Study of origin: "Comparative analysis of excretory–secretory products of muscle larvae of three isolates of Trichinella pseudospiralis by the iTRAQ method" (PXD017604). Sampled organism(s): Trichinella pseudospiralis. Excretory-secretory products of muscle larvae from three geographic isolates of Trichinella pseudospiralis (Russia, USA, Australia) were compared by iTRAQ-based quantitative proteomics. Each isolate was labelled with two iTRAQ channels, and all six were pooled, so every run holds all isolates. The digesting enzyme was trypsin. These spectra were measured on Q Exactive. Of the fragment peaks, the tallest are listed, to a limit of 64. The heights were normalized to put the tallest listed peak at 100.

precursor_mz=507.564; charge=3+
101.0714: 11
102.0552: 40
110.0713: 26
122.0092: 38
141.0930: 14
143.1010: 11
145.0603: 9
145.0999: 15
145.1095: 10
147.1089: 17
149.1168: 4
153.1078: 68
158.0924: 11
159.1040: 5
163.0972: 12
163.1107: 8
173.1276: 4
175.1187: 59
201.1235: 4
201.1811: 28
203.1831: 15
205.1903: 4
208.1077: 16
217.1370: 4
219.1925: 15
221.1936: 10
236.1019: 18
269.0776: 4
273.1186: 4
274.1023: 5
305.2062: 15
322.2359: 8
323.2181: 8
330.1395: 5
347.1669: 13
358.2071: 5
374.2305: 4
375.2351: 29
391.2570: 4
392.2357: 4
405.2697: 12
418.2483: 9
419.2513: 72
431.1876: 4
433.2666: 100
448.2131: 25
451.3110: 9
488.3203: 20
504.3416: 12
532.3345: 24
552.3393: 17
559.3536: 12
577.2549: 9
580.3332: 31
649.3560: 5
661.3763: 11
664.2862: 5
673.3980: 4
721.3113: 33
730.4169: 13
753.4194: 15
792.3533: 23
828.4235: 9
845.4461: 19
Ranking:
1. (+304.21)-QFC(+45.99)AGSETGDR (99%)
Elemental formula: C54[13C]7H97N18[15N]O22S2; Theoretical neutral mass: 1519.6702 Da; Intensity explained: 38%; Backbone bonds with an ion: 9 of 10; Species: Trichinella pseudospiralis; Residues whose order the peaks leave open: G9-D10
Explained peaks:
imm. Q 101.0714
imm. E 102.0552
y1-NH3 158.0924
y1 175.1187
y2-NH3 273.1186
internal-GSE 274.1023
y3-NH3 330.1395
y3 347.1669
a1 405.2697
y4-NH3 431.1876
b1 433.2666
y4 448.2131
a2 552.3393
y5 577.2549
b2 580.3332
y6 664.2862
y7 721.3113
y8 792.3533